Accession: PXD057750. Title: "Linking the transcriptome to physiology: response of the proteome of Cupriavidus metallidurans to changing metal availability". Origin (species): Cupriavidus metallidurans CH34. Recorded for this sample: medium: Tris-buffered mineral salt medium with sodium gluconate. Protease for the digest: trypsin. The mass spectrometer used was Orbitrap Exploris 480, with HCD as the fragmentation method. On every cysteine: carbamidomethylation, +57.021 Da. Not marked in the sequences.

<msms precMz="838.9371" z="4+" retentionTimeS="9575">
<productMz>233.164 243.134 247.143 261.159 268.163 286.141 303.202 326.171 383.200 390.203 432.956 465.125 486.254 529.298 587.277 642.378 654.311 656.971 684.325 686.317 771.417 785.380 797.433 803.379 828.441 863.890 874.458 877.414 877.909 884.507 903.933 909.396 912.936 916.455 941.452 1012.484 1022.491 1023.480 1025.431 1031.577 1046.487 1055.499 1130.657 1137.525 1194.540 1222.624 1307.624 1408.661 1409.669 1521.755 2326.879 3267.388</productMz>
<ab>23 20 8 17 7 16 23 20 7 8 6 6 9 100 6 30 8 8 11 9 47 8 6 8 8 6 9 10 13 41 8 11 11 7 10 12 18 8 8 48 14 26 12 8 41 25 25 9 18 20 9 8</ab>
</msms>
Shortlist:
1. VESDGTLTIGITDHAQDALGDIVFLELPEVGK (confidence 90%)
Theoretical neutral mass: 3351.7086 Da
Explained intensity: 61%
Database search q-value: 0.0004
From protein: Glycine cleavage system H protein (gcvH, Q1LHM3)
Assigned peaks:
529.298  y5
1031.577  y9
771.417  y7
884.507  y8
642.378  y6
1055.499  b21^2+
233.164  FL-28 internal
303.202  y3
243.134  LE internal
326.171  PEV internal
261.159  FL internal
286.141  LGD internal
1046.487  b21-18^2+
877.909  b17^2+ isotope
1130.657  y10
912.936  b18^2+
684.325  b7-18
877.414  b17^2+
803.379  b8
390.203  FLE internal
903.933  b18-18^2+
247.143  VF internal
916.455  b9